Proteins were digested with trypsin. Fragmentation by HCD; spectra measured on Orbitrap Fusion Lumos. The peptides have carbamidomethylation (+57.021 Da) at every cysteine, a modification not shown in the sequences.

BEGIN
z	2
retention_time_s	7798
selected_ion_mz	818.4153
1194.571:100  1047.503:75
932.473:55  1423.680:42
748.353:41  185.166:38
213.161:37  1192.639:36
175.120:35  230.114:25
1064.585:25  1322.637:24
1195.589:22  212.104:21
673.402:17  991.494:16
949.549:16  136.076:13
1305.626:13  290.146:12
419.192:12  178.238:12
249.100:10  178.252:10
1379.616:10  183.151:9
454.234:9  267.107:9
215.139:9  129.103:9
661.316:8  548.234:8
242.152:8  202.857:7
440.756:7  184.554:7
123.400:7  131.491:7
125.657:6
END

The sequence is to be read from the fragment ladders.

In neutral form, the 2+ precursor at m/z 818.4153 has a mass of 1634.816 Da.

In the y series, reading runs from the C-terminus and begins at water plus a proton (19.018):
y1 175.120: +156.102 = R
y2 290.146: +115.026 = D
y3 419.192: +129.046 = E
y4 548.234: +129.042 = E
y5 661.316: +113.082 = L/I
y6 748.353: +87.037 = S
y8 932.473: +184.120 = a mass that would fit A + L/I
y9 1047.503: +115.030 = D
y10 1194.571: +147.068 = F
y11 1322.637: +128.066 = Q
y12 1423.680: +101.043 = T
From the last y ion to the intact peptide (MH+): 212.14 = a mass that would fit L/I + V

What the steps support is [212.14 Da]TQFD[184.120 Da]SLEEDR; they leave the rest open. Leu and Ile weigh the same, so both are written L.

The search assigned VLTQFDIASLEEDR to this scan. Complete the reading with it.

The gap of 212.14 is VL, calculated 212.152.
The gap of 184.120 is IA, calculated 184.121.
Its calculated mass is 1634.815 Da, and the precursor gives 1634.816.

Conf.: confident, 99%
Ion assignments: 175.120 [y1], 185.166 [a2], 212.104 [internal-TQ-H2O], 213.161 [b2], 215.139 [internal-LT], 230.114 [internal-TQ], 290.146 [y2], 419.192 [y3], 548.234 [y4], 661.316 [y5], 748.353 [y6], 932.473 [y8], 1047.503 [y9], 1194.571 [y10], 1322.637 [y11], 1423.680 [y12]